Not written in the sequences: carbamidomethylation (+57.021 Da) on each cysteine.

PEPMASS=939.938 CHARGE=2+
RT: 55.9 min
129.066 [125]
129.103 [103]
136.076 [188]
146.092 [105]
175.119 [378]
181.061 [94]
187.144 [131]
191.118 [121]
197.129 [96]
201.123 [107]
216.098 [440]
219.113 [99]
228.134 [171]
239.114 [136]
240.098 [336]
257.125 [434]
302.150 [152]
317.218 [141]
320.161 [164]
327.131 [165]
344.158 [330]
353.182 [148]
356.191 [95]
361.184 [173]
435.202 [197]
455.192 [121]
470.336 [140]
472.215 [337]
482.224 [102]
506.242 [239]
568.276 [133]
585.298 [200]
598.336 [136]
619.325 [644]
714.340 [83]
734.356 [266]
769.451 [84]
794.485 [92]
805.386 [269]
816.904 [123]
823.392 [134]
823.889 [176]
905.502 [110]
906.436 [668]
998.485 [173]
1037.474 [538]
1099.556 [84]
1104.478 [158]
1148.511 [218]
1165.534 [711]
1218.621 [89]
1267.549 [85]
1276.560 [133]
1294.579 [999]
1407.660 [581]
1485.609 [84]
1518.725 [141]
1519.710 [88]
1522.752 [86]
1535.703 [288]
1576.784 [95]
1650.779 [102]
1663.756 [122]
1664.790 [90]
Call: SQQQLEQMTADLAMER (0.99)
PTMs: none | Chemical formula: C75H127N23O29S2 | Backbone bonds with an ion: 13 of 15 | Stretches of unproven order: S1-Q2, M14-E15
Ion assignments:
175.12	y1
216.10	b2
257.13	internal-QQ
327.13	b3-NH3
344.16	b3
435.20	y3
455.19	b4-NH3
472.22	b4
506.24	y4
568.28	b5-NH3
585.30	b5
619.33	y5
714.34	b6
734.36	y6
805.39	y7
823.39	y14-H2O++
823.89	y14-NH3++
906.44	y8
1037.47	y9
1148.51	y10-NH3
1165.53	y10
1276.56	y11-H2O
1294.58	y11
1407.66	y12
1535.70	y13
1663.76	y14

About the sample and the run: Protease: trypsin. Peptides were fragmented with HCD.